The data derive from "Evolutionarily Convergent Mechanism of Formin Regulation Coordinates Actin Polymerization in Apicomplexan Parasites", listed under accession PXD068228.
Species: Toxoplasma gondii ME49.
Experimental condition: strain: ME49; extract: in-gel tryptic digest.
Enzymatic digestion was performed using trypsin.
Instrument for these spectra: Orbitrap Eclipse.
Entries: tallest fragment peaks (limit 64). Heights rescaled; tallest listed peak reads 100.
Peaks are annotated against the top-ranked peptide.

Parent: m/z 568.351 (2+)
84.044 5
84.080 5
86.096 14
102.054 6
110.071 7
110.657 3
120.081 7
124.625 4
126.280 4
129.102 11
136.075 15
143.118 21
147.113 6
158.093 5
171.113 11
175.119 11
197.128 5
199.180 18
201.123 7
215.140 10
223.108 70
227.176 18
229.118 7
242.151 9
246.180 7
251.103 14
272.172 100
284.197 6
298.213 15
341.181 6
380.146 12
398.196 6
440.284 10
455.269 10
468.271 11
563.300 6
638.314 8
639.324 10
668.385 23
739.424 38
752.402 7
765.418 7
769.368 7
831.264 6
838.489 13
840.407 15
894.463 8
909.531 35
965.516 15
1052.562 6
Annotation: 175.12 -> y1, 468.27 -> y4, 668.39 -> y6, 739.42 -> y7, 838.49 -> y8, 909.53 -> y9, 455.27 -> y9²⁺, 227.18 -> b2, 298.21 -> b3, 158.09 -> y1-NH3, 199.18 -> a2, 242.15 -> internal AVA, 284.20 -> internal LAV, 86.10 -> immonium L/I, 110.07 -> immonium H
Peptide matches:
* LLAVASLVHGR: 0.99
Formula: C51H90N16O13 | Calculated mass: 1134.6873 Da | Bonds covered: 6 of 10 | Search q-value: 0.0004 | From protein: Eukaryotic translation initiation factor 3 subunit M (TGME49_217820, A0A125YQV0) | Protein's organism: Toxoplasma gondii | Order not shown by the fragments: S6-L7, V8-G10